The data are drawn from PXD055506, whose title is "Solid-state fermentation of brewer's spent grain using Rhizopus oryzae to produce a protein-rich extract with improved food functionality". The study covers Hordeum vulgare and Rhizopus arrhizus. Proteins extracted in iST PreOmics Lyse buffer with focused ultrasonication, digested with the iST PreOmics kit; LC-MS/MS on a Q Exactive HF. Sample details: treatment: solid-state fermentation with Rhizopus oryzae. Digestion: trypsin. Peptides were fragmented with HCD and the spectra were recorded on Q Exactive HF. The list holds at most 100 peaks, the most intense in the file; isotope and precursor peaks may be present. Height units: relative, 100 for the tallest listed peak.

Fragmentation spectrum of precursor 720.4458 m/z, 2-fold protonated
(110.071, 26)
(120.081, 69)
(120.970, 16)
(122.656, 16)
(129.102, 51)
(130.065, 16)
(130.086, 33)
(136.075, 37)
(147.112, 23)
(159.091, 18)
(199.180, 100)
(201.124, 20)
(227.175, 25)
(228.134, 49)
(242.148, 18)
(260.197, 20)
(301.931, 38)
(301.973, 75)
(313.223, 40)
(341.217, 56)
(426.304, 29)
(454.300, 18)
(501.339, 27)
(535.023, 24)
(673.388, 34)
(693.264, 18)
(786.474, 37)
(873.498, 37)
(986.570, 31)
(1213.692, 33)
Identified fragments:
y1-H2O: 129.10
y1-NH3: 130.09
y1: 147.11
a2: 199.18
int(IS): 201.12
b2: 227.18
int(LGG): 228.13
int(LQ): 242.15
y2: 260.20
a4: 313.22
b4: 341.22
a5: 426.30
b5: 454.30
y4: 501.34
y6: 673.39
y7: 786.47
y8: 873.50
y9: 986.57
First choice: ILGGIISIGDLQIK 0.99
Chemical formula: C66H118N16O19
Calculated mass: 1438.8759 Da
Mass error: +0.8 ppm
Matched intensity: 63%
Backbone bonds with an ion: 9 of 13
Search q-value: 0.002
Order taken from the database: G9-D10, L11-Q12